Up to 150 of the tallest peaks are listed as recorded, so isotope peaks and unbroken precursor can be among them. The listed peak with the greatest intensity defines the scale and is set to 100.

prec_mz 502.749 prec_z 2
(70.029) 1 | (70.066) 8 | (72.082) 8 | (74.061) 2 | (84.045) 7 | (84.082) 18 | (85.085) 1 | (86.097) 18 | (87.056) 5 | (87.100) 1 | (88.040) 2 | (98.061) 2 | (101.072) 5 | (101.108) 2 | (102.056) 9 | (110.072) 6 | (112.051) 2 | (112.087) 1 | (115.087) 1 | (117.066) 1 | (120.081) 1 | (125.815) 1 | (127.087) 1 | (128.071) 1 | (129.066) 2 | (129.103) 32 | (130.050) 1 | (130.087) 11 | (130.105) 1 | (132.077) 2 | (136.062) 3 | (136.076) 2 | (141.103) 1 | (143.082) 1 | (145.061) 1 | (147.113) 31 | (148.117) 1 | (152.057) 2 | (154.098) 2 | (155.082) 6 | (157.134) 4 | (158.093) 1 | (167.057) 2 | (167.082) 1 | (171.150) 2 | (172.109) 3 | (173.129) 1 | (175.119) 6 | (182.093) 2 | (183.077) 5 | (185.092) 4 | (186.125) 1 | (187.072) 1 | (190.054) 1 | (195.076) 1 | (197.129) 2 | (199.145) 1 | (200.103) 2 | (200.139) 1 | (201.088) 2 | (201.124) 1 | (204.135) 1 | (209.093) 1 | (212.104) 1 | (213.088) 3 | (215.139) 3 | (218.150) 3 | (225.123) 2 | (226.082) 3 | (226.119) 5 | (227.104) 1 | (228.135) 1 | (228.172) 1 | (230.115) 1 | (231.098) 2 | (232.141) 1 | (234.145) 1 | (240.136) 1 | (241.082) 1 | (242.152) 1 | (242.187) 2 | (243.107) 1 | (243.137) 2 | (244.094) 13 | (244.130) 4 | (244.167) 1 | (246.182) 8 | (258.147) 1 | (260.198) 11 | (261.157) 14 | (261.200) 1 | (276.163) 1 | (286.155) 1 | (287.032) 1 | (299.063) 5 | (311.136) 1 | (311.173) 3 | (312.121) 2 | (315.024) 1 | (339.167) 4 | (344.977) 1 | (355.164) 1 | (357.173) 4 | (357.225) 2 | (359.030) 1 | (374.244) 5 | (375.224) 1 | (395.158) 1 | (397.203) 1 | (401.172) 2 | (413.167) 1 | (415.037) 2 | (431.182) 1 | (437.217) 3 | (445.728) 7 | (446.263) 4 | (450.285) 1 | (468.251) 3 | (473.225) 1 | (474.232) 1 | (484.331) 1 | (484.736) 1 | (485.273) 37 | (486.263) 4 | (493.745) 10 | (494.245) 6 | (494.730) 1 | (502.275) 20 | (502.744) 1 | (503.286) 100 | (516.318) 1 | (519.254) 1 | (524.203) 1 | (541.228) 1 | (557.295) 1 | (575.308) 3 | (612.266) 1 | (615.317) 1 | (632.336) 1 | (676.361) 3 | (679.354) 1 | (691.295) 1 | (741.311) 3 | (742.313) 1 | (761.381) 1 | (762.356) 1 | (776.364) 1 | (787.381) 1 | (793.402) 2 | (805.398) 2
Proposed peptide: QAETEAEVK (0.99)
Molecular formula: C41H69N11O18; Matched intensity: 31%; Bond coverage: 6 of 8; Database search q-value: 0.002; Organism: Homo sapiens
Peak identities:
m/z 72.082: imm. V
m/z 74.061: imm. T
m/z 84.045: imm. E-H2O
m/z 84.082: imm. K-NH3
m/z 85.085: imm. K-NH3 13C
m/z 101.072: a1
m/z 101.108: imm. K
m/z 102.056: imm. E
m/z 129.103: y1-H2O
m/z 130.087: y1-NH3
m/z 130.105: y1-H2O 13C
m/z 147.113: y1
m/z 148.117: y1 13C
m/z 172.109: a2
m/z 182.093: b2-H2O
m/z 183.077: b2-NH3
m/z 200.103: b2
m/z 228.172: y2-H2O
m/z 246.182: y2
m/z 311.136: b3-H2O
m/z 312.121: b3-NH3
m/z 375.224: y3
m/z 413.167: b4-NH3
m/z 431.182: internal-AETE
m/z 446.263: y4
m/z 493.745: prec-H2O 2+
m/z 494.245: prec-H2O 2+ 13C
m/z 541.228: b5-H2O
m/z 557.295: y5-H2O
m/z 575.308: y5
m/z 612.266: b6-H2O
m/z 741.311: b7-H2O
m/z 742.313: b7-H2O 13C
m/z 787.381: y7-H2O
m/z 805.398: y7

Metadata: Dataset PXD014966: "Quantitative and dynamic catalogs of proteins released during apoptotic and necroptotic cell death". The sample derives from Homo sapiens. Recorded for this sample: time: 1 h; method: label-free. Proteins were cut into peptides with trypsin. Which fragmentation method? HCD.